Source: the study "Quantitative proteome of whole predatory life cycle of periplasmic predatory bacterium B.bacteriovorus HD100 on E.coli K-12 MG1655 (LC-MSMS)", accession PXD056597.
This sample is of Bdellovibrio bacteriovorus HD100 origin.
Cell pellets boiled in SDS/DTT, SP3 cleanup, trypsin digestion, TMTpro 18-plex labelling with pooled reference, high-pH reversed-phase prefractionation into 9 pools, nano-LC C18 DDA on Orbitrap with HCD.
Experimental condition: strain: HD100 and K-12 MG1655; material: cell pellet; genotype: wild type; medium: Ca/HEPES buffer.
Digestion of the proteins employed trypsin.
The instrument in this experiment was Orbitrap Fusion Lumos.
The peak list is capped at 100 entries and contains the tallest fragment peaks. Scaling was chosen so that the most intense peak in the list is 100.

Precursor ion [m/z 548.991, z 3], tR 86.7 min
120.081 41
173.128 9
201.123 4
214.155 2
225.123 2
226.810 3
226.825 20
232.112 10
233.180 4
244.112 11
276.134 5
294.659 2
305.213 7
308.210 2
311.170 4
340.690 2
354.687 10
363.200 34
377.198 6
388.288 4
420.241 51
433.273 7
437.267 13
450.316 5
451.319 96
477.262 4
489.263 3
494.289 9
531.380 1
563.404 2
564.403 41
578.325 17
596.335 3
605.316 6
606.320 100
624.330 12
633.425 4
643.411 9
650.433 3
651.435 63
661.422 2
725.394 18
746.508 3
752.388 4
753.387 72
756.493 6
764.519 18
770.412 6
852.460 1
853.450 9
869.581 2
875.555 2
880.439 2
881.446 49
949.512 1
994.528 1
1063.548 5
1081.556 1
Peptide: [TMTpro]-DWFQLSLK[TMTpro], 99%
Formula: C66[13C]14H123N13[15N]4O19
Calculated mass: 1643.9532 Da
Explained intensity: 74%
Cleavages seen: 7 of 7
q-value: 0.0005
Source protein: Aminopeptidase N (pepN, Q6MK88)
Residues: 310-317
Taxon: Bdellovibrio bacteriovorus
Observed mass: 1643.951 Da
Fragment matches:
imm(F)	120.081
internal-LS-CO	173.128
internal-LS	201.123
internal-FQ	276.134
whole tag	305.213
b1	420.241
y1	451.319
y2	564.403
a2	578.325
b2	606.320
y3-H2O	633.425
y3	651.435
a3	725.394
y4-H2O	746.508
b3	753.387
y4	764.519
a4	853.450
y5-NH3	875.555
b4	881.446
b5	994.528
b6-H2O	1063.548
b6	1081.556